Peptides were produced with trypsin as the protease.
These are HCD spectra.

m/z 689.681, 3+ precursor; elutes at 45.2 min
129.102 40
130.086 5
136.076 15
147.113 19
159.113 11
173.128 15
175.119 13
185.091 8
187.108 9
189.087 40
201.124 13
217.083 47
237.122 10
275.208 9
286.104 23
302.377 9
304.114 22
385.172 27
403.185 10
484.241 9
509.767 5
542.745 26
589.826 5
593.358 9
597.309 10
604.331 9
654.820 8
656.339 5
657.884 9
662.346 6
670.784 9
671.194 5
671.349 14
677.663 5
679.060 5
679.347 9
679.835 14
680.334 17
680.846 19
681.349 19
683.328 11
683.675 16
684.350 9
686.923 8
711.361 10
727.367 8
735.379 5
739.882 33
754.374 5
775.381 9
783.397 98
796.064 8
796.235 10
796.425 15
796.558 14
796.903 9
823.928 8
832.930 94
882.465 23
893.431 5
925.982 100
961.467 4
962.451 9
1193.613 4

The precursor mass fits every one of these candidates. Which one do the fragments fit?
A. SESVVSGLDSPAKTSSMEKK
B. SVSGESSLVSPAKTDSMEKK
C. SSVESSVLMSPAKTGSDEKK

Candidate A. Number of matched b and y ions: 15 for A, 3 for B and 4 for C.

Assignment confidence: 99%
Annotated peaks: 129.102: y1-H2O+, 130.086: y1-NH3+, 147.113: y1+, 159.113: SV-CO internal, 185.091: SP internal, 187.108: SV internal, 189.087: a2+, 217.083: b2+, 275.208: y2+, 286.104: b3-H2O+, 304.114: b3+, 385.172: b4-H2O+, 403.185: b4+, 484.241: b5-H2O+, 597.309: y11++, 654.820: y12++, 679.835: b14++, 680.334: b14++ isotope, 683.675: prec-H2O+++, 711.361: y13++, 739.882: y14++, 783.397: y15++, 823.928: y16-H2O++, 832.930: y16++, 882.465: y17++, 925.982: y18++, 1193.613: y11+